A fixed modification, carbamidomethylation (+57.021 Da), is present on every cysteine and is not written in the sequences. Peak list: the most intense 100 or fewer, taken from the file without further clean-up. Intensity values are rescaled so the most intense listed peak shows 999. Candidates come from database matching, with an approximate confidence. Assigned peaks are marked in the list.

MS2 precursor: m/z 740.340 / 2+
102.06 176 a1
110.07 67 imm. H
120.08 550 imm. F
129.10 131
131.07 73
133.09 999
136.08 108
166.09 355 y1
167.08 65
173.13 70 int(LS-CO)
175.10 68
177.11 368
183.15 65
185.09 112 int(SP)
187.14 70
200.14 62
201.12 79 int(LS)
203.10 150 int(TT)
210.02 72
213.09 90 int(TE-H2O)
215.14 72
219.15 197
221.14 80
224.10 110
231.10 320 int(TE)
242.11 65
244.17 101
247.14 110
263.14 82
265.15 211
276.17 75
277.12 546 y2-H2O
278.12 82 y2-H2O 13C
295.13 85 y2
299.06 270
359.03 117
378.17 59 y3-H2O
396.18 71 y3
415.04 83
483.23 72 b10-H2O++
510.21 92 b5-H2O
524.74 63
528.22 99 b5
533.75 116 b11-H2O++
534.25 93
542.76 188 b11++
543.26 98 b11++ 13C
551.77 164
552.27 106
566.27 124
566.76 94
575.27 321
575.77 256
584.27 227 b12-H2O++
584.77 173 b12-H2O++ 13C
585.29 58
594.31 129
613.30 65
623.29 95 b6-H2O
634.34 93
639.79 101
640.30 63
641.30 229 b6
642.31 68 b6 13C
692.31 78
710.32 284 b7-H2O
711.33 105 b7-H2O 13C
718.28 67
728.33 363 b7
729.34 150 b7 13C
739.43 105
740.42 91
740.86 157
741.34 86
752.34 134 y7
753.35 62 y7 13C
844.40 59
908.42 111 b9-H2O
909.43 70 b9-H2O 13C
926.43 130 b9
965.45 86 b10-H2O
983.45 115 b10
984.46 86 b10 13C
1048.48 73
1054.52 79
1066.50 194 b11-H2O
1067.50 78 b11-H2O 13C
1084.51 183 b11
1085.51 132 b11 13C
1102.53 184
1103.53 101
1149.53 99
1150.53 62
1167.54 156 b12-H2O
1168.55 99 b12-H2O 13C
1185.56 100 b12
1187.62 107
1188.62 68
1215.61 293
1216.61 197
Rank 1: EGFGHLSPTGTTEF
Assignment confidence: 99%
Mods: none
Chemical formula: C66H94N16O23
Theoretical neutral mass: 1478.6678 Da
Cleavages seen: 8 of 13
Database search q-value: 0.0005
Source protein: Fibrinogen gamma chain (FGG, P02679)
Residues: 239-252
Taxon: Homo sapiens
Observed mass: 1478.665 Da
Stretches of unproven order: E1-H5, P8-T9

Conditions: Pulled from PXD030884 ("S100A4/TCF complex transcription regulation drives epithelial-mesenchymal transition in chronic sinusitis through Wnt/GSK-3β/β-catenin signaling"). Sample species: Homo sapiens. The sample: material: nasal mucosa tissue; clinical group: chronic rhinosinusitis. Peptides were produced with trypsin as the protease. The spectra come from Q Exactive HF, and fragmentation was by HCD.